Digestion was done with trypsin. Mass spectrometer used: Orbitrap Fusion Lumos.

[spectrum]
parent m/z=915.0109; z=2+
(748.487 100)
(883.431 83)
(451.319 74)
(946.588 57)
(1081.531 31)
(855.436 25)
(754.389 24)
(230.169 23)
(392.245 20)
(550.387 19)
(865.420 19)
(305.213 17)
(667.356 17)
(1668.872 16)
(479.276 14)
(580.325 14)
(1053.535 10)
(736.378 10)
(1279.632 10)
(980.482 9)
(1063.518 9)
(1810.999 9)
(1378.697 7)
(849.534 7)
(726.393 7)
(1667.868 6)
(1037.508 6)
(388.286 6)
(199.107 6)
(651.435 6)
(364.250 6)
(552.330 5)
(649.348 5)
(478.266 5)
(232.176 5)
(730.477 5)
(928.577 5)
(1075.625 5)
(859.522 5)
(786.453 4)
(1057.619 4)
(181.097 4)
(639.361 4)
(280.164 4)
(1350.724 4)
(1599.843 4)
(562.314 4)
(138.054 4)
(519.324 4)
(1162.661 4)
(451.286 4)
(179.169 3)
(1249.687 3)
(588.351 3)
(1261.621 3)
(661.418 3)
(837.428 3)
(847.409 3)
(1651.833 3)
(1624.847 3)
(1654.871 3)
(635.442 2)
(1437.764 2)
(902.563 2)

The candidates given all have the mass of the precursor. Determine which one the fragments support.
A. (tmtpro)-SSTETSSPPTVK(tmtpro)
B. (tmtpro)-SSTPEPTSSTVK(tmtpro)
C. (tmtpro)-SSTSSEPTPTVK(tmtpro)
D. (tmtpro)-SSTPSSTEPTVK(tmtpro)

(C)
The b and y ions that match come to 13 for A, 11 for B, 20 for C and 13 for D.

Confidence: 0.99
Peak identities: y4 at 748.49 | b6 at 883.43 | y1 at 451.32 | y6 at 946.59 | b8 at 1081.53 | a6 at 855.44 | b5 at 754.39 | b1 at 392.25 | y2 at 550.39 | b6-H2O at 865.42 | whole tag at 305.21 | b4 at 667.36 | b2 at 479.28 | b3 at 580.33 | a8 at 1053.54 | b5-H2O at 736.38 | b10 at 1279.63 | b7 at 980.48 | b8-H2O at 1063.52 | b11 at 1378.70 | y5 at 849.53 | a5 at 726.39 | internal PT at 199.11 | y3 at 651.44 | a1 at 364.25 | a3 at 552.33 | b4-H2O at 649.35 | y4-H2O at 730.48 | y6-H2O at 928.58 | y7 at 1075.63 | y7-H2O at 1057.62 | internal PT-H2O at 181.10 | a4 at 639.36 | b3-H2O at 562.31 | y8 at 1162.66 | a2 at 451.29 | y9 at 1249.69 | b10-H2O at 1261.62 | y11 at 1437.76